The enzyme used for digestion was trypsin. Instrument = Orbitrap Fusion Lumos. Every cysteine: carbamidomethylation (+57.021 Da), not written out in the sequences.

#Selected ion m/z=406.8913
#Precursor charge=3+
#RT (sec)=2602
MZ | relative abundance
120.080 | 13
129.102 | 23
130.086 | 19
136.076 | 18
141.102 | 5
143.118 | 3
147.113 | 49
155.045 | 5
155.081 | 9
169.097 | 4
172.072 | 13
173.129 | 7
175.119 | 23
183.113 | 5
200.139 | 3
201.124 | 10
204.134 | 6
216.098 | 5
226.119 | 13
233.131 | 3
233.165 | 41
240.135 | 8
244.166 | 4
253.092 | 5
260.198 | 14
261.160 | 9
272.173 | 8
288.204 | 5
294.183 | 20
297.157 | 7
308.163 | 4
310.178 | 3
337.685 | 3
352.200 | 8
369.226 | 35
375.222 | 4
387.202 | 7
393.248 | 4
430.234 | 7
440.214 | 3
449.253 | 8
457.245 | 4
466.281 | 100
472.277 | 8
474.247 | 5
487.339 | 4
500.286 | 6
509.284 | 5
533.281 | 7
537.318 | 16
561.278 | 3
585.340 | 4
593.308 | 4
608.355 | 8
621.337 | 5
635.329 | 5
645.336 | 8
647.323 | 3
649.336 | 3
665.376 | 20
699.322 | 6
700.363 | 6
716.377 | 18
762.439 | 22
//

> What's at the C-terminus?
R = arginine.

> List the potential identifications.
#1 GNIATPGAAPPPR	almost certain

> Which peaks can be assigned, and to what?
155.045 b2-NH3; 172.072 b2; 175.119 y1; 226.119 PGA internal; 240.135 AAP internal; 272.173 y2; 297.157 PGAA internal; 352.200 y3-NH3; 369.226 y3; 440.214 b5-NH3; 449.253 y4-NH3; 457.245 b5; 466.281 y4; 537.318 y5; 593.308 b7-H2O; 608.355 y6; 665.376 y7; 762.439 y8

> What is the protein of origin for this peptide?
Uncharacterized protein (g.35906, A0A1B6GJ94, Cuerna arida), residues 394 to 406 (not unique: other genes encoding it, 2).